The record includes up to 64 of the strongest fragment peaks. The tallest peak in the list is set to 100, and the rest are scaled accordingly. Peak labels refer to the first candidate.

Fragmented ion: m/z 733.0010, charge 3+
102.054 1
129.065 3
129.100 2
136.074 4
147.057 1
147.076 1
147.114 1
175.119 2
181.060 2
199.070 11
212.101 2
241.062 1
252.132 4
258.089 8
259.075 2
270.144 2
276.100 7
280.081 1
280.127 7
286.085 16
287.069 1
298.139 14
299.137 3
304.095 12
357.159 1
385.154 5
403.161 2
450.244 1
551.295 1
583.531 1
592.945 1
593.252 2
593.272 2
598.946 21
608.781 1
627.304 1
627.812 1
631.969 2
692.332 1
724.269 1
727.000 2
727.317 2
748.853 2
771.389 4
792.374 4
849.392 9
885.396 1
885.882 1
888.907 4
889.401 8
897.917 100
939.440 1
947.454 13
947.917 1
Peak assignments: a1 102.054 | int GA 129.065 | imm. Y 136.074 | y1 175.119 | a2 276.100 | b2-H2O 286.085 | int PNS 299.137 | b2 304.095 | b3-H2O 385.154 | b3 403.161 | y4 450.244 | y5 551.295 | y15+++ 598.946 | y10++ 627.304 | y10++ iso1 627.812 | y16+++ 631.969 | precursor-H2O+++ 727.000 | precursor-NH3+++ 727.317 | y12++ 748.853 | y7 771.389 | y13++ 792.374 | y14++ 849.392 | y15-H2O++ 888.907 | y15-NH3++ 889.401 | y15++ 897.917 | y16++ 947.454
Best candidate: EC(+71.04)VPNSNERYYGYTGAFR
Posterior probability: 75%
Other candidates: n/a
Precursor neutral mass: 2195.981 Da

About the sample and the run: Species of origin: Homo sapiens. Sample details: strain: SH-SY5Y; material: culture medium (secretome); differentiation: retinoic acid and BDNF; dose: 100 µg/mL; medium: DMEM with 10% FBS; method: nanoLC ZenoTOF 7600 DDA. Proteins were digested with trypsin. Method used for fragmentation: HCD.